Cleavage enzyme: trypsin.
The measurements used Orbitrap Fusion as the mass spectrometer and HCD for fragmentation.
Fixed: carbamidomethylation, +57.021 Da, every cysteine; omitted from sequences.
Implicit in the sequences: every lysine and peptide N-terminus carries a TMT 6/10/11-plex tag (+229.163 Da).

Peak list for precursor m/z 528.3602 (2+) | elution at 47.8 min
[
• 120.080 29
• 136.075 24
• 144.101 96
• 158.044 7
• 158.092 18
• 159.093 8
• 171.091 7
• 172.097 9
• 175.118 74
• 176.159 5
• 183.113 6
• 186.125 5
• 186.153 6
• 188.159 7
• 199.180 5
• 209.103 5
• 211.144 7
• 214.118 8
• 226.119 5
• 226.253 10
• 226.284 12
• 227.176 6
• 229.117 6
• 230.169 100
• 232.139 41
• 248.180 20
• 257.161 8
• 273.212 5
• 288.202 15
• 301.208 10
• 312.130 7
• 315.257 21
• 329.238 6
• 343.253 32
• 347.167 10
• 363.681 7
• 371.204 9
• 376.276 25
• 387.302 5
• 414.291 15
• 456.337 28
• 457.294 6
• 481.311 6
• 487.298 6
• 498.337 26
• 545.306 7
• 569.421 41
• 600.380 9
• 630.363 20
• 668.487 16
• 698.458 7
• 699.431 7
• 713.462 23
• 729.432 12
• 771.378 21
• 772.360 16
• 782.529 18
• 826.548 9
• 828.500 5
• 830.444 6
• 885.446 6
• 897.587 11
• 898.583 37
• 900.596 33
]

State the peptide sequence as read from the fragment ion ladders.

The neutral mass of the precursor (m/z 528.3602, 2+) is 1054.706 Da.

y series from the C-terminal end, starting value H2O + H+ (19.018):
y1 175.118: +156.100 = R
y? 487.298: +312.180 = residues left unassigned
y? 600.380: +113.082 = L/I
y? 713.462: +113.082 = L/I
MH+ exceeds the last y ion by 342.25, corresponding to L/I with the terminal +229.16

b ladder as read from the N-terminus, with a proton (1.007) as the base:
b1 343.253: +342.246 = L/I with the terminal +229.16
b2 456.337: +113.084 = L/I
b3 569.421: +113.084 = L/I
b4 668.487: +99.066 = V
b5 782.529: +114.042 = N
MH+ less water exceeds the last b ion by 255.17, corresponding to maybe R + V; order not shown

From b 782.529, y 175.118 and the neutral mass: 99.07 = V

The peptide that matches is IILVNVR, with a calculated mass of 1054.707 Da. Note that the steps do not separate L from I.

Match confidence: very high, 99%
Assignments: 158.092 = y(1)-NH3, 175.118 = y(1), 230.169 = intact tag, 257.161 = y(2)-NH3, 315.257 = a(1), 343.253 = b(1), 371.204 = y(3)-NH3, 456.337 = b(2), 487.298 = y(4), 569.421 = b(3), 600.380 = y(5), 668.487 = b(4), 713.462 = y(6), 782.529 = b(5)